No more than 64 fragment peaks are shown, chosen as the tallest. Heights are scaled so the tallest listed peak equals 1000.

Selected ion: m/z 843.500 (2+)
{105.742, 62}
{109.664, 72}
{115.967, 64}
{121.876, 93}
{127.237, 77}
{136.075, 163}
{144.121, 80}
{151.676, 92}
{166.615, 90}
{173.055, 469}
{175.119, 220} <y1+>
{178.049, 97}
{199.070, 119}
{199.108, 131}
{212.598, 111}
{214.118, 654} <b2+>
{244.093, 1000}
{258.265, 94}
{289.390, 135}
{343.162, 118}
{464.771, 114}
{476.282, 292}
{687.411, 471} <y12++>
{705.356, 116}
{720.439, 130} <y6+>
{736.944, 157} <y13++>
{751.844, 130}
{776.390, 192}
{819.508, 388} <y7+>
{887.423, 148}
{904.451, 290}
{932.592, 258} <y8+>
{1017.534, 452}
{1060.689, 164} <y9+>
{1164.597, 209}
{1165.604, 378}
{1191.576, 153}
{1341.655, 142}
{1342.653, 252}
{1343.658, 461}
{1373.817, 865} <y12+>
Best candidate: VNVPTDKIVLATIFR
Confidence: 0.99
Other candidates: none close
Matched intensity: 34%
Neutral mass: 1684.985 Da
Residues whose order the peaks leave open: V1-N2, P4-D6, L10-F14

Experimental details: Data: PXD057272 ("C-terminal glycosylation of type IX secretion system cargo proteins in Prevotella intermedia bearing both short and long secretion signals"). The sample under study is from Prevotella intermedia ATCC 25611 = DSM 20706. Cleaved with trypsin. The instrument was Orbitrap Fusion Lumos.